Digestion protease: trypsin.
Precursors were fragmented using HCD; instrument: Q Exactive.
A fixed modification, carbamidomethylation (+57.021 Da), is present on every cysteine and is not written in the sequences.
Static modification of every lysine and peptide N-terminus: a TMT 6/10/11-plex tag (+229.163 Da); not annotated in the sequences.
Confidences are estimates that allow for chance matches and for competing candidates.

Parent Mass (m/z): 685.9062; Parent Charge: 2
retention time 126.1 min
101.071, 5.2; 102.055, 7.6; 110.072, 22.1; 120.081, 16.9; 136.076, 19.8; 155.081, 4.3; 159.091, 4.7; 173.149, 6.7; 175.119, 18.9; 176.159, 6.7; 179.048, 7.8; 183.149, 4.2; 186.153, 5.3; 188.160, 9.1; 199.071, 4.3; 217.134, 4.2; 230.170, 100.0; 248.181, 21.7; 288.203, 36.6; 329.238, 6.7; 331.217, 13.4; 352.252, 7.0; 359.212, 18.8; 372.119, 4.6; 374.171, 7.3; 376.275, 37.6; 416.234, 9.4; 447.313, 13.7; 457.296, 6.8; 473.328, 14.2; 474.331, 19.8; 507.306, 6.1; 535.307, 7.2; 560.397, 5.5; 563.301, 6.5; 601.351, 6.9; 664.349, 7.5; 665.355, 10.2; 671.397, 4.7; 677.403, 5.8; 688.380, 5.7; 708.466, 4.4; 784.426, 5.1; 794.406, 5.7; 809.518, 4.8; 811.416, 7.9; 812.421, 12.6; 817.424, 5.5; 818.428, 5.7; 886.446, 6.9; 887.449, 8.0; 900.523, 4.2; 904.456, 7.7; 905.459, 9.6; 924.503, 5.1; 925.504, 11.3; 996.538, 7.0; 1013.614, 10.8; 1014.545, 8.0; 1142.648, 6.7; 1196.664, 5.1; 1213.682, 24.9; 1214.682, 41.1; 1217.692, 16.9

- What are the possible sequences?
  EGFTFLAK (prob. 0.99)

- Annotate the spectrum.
  376.275: y1; 447.313: y2; 560.397: y3; 359.212: b1; 416.234: b2; 563.301: b3; 664.349: b4; 811.416: b5; 924.503: b6; 331.217: a1; 535.307: a3; 102.055: imm E; 120.081: imm F; 230.170: tag ion

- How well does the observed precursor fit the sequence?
  The theoretical value, m/z 685.9078, yields a relative error of -2.4 ppm.